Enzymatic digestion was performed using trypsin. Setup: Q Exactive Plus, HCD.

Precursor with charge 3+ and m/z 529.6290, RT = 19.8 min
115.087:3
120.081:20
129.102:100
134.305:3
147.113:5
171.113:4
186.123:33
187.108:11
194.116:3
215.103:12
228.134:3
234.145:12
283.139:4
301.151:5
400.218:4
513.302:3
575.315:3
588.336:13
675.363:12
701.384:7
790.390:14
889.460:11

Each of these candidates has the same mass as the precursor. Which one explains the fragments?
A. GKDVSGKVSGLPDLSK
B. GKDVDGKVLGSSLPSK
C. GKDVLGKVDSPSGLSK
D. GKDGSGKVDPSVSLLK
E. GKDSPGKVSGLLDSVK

GKDVLGKVDSPSGLSK, labeled C. Matched b and y ion counts: 6 for A, 7 for B, 11 for C, 4 for D and 4 for E.

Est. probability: 99%
Interpreted peaks: 129.102 -> y1-H2O, 147.113 -> y1, 171.113 -> int LG, 186.123 -> b2, 187.108 -> int DV-CO, 194.116 -> y4-NH3²⁺, 215.103 -> int DV, 234.145 -> y2, 283.139 -> b3-H2O, 301.151 -> b3, 400.218 -> b4, 513.302 -> b5, 588.336 -> y6, 675.363 -> y7, 701.384 -> y14²⁺, 790.390 -> y8, 889.460 -> y9